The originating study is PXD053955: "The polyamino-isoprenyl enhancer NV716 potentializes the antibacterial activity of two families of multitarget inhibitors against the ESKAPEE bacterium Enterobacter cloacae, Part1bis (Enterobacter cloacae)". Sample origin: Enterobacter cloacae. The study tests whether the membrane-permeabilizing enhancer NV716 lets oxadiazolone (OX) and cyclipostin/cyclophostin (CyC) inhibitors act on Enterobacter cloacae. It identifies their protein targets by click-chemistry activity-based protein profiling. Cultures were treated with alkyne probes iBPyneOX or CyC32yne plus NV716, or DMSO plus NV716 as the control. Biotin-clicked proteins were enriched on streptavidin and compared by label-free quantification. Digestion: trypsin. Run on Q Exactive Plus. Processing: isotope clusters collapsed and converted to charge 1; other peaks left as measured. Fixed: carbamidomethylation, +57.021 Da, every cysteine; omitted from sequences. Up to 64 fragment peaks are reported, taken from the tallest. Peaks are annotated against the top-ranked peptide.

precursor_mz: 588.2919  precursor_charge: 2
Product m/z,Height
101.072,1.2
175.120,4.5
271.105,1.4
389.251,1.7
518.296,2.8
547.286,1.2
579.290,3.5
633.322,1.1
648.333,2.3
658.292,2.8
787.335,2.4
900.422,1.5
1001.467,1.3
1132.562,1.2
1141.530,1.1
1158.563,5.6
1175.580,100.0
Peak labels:
175.120 y1
389.251 y3
518.296 y4
633.322 y5
658.292 b6
787.335 b7
900.422 b8
1001.467 b9
579.290 precursor-H2O++
1175.580 precursor
101.072 immonium Q
Peptide call: GSQNRDEITR
Reliability: 0.99
Formula: C45H78N18O19
Theoretical neutral mass: 1174.5691 Da
Intensity explained: 90%
Bonds covered: 5 of 9
Protein: Chorismate synthase (aroC, A0A7H8UED6)
Protein positions: 256-265
Organism: Enterobacter cloacae
Observed mass: 1174.569 Da
Order not shown by the fragments: G1-R5